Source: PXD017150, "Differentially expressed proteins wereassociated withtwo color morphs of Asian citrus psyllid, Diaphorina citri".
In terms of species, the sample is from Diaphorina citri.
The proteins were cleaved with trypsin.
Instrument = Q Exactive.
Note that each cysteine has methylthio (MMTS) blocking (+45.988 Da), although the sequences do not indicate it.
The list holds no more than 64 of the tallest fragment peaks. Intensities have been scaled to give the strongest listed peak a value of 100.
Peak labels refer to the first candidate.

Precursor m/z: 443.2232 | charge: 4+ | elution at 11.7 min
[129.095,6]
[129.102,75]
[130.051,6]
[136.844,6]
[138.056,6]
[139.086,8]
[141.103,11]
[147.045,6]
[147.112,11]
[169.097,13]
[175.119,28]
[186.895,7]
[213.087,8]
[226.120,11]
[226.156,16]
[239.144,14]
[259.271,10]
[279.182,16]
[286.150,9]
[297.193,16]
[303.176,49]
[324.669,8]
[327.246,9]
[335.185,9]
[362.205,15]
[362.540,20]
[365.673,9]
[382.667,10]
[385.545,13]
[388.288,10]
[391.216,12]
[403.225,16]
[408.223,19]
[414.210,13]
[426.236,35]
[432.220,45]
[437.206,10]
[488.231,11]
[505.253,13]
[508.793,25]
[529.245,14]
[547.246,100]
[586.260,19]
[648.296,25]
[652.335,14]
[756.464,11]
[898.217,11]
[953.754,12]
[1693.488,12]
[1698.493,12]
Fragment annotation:
175.119: y1 +R
303.176: y2 +Q
432.220: y3 +E
547.246: y4 +D
648.296: y5 +T
226.156: b2 +KP
297.193: b3 +A
426.236: b4 +E
652.335: b6 +PE
505.253: b9^2 +DKN
286.150: y2-NH3
414.210: y3-H2O
529.245: y4-H2O
279.182: b3-H2O
408.223: b4-H2O
141.103: internal-PA-CO
169.097: internal-PA
Sequences that fit:
  KPAEPEDKNLTDEQR	0.99
Modified residues: none | Monoisotopic mass: 1768.8592 Da | Mass error: +2.6 ppm | Explained intensity: 50% | Bond coverage: 10 of 14 | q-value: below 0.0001 | Observed mass: 1768.864 Da